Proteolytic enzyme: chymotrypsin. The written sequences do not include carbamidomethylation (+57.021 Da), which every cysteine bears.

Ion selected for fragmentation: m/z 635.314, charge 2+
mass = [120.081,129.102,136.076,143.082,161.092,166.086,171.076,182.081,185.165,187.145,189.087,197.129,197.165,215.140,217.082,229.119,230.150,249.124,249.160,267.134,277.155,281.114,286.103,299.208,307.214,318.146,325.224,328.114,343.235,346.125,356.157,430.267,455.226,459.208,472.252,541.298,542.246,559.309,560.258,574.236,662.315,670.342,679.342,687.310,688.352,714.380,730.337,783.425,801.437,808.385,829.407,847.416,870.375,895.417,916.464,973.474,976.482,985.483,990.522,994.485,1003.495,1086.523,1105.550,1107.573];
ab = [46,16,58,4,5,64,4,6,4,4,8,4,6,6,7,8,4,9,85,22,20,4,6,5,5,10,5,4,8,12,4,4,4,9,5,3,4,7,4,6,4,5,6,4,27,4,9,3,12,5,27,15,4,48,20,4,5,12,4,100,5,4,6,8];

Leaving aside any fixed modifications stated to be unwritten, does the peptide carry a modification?
No modifications to list.

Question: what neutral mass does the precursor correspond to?
Result 1268.613 Da; calc: (m/z − 1.00728) × 2.

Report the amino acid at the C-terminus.
F = phenylalanine.

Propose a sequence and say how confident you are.
KTISEELDSTF [0.99]

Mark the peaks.
120.081 (imm F), 166.086 (y1), 230.150 (b2), 249.124 (y2-H2O), 267.134 (y2), 325.224 (b3-H2O), 328.114 (int(SEE-H2O)), 343.235 (b3), 346.125 (int(SEE)), 430.267 (b4), 459.208 (int(ISEE)), 541.298 (b5-H2O), 559.309 (b5), 670.342 (b6-H2O), 688.352 (b6), 783.425 (b7-H2O), 801.437 (b7), 916.464 (b8), 985.483 (b9-H2O), 1003.495 (b9), 1086.523 (b10-H2O)

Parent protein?
Tropomyosin isoforms a/b/d/f (lev-11, Q22866), residues 268 to 278.